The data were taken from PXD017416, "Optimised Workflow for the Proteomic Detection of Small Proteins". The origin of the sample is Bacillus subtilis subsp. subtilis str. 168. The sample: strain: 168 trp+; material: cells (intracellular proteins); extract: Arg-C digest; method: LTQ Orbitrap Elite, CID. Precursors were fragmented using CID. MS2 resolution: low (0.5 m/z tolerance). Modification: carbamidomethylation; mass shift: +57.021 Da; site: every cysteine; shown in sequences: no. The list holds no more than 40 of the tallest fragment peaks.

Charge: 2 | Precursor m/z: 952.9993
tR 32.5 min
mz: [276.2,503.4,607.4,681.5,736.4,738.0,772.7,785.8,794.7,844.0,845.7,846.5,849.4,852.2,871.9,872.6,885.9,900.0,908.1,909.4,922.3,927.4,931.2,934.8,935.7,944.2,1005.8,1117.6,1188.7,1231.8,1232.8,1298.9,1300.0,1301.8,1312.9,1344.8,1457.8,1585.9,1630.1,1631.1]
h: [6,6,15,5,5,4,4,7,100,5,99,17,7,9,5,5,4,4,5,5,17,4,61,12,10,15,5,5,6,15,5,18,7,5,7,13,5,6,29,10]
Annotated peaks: y2 +TR 276.2, y5 +TTE 607.4, y6 +E 736.4, y7 +I 849.4, y8 +R 1005.8, y8 2+ 503.4, y11 2+ +INE 681.5, y12 2+ +I 738.0, y13 2+ +L 794.7, y14 2+ +D 852.2, b11 1298.9, b14 +TTE 1630.1, y9-NH3 1117.6, y10-NH3 1231.8, y11-NH3 1344.8, y12-NH3 1457.8, a8 872.6, precursor-H2O 2+ 944.2, y10-NH3 13C 1232.8, b11 13C 1300.0, b14 13C 1631.1
Proposed sequence: TTDLIINERIETTETR
Conf.: 99%
PTMs: none; Monoisotopic mass: 1903.9851 Da; Matched intensity: 50%; Cleavages seen: 9 of 15; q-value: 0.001; Protein match: Large ribosomal subunit protein bL17 (rplQ, P20277); Location: 21-36; Protein's organism: Bacillus subtilis; Measured neutral mass: 1903.984 Da; Specificity: one end was not made by the enzyme; Residues the ladder does not order: I6-E8, T12-E14, T15-R16